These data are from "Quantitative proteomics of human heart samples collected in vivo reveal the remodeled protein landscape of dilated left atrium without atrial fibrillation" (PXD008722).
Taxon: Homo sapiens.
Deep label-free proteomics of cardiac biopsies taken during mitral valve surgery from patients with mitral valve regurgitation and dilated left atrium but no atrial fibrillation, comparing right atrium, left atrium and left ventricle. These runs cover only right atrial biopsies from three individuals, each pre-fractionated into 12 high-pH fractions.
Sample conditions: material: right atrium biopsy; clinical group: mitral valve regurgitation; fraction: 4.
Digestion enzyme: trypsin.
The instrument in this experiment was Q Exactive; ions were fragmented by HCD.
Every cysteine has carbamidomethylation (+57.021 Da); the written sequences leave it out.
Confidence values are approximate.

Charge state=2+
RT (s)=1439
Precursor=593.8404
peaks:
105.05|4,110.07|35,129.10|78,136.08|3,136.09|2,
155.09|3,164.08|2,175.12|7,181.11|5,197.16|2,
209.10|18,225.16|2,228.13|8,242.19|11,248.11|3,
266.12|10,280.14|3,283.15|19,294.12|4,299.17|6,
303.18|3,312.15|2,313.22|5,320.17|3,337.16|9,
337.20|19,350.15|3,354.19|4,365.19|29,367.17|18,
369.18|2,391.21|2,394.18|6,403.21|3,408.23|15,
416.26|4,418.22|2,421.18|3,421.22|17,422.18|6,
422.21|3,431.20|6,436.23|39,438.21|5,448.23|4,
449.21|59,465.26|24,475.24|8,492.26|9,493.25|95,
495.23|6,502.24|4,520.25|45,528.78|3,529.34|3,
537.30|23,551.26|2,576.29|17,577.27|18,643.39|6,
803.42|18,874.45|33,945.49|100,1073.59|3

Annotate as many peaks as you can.
ion	m/z
y1	175.12
y2	303.18
y3	416.26
y4	529.34
y5	643.39
y6	803.42
y7	874.45
y8	945.49
y9	1073.59
y9^2	537.30
b2	242.19
b3	313.22
y9-17^2	528.78
b2-17	225.16
int. KAAC	431.20

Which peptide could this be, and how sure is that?
LKAACNLLQR
Conf.: very high

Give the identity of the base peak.
Peak at m/z 945.49, assigned y8: the last 8 residues (AACNLLQR), charge 1+.

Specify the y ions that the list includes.
y1, y2, y3, y4, y5, y6, y7, y8 and y9.